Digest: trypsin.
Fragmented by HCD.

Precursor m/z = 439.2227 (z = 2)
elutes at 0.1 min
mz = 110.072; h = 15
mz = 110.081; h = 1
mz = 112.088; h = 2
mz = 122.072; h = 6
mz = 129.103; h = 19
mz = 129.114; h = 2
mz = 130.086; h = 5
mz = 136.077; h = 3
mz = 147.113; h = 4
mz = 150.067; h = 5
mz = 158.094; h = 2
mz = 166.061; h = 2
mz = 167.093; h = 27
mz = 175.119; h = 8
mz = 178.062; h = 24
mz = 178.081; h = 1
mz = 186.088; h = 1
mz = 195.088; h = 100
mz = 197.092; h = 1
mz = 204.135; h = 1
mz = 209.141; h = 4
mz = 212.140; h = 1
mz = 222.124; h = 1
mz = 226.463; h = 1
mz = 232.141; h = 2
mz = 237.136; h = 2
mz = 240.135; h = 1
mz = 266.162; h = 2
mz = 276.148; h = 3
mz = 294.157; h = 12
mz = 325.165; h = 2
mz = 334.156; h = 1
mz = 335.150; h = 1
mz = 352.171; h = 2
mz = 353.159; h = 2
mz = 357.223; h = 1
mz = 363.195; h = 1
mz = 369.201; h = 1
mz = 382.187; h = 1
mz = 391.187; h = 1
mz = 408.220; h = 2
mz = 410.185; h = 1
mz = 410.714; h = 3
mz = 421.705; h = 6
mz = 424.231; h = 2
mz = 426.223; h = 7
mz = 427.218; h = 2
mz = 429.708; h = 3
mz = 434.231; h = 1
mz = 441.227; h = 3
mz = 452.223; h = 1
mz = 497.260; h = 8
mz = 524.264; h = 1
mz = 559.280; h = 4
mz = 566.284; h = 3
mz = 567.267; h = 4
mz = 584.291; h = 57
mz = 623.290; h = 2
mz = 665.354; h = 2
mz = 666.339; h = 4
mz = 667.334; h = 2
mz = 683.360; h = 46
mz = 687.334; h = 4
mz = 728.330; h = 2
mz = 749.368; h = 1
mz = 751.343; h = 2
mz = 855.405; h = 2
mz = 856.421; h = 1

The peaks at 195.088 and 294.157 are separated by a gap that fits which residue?
It works out to 99.069, which fits valine (V) (residue mass 99.068).

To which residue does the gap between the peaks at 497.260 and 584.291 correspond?
The gap is 87.031, which matches serine (S), residue mass 87.032.

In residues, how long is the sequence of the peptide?
Its length is 9 residues.

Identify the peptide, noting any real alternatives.
GHVSAGHGR - 99%

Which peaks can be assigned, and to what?
110.072 -> imm H | 112.088 -> imm R-NH3 | 129.114 -> imm R | 158.094 -> y1-NH3 | 167.093 -> a2 | 175.119 -> y1 | 195.088 -> b2 | 209.141 -> HV-CO internal | 232.141 -> y2 | 237.136 -> HV internal | 266.162 -> a3 | 276.148 -> b3-H2O | 294.157 -> b3 | 352.171 -> b8++ | 353.159 -> SAGH internal | 369.201 -> y3 | 410.714 -> y8++ | 424.231 -> a5 | 426.223 -> y4 | 452.223 -> b5 | 497.260 -> y5 | 566.284 -> y6-H2O | 567.267 -> y6-NH3 | 584.291 -> y6 | 665.354 -> y7-H2O | 666.339 -> y7-NH3 | 683.360 -> y7

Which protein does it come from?
Large ribosomal subunit protein uL15/eL18 domain-containing protein (CFC21_022506, A0A9R1EBU4), residues 13 to 21 (other genes whose proteins hold it: 2).

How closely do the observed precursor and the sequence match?
A theoretical m/z of 439.2230 puts the error at -0.7 ppm.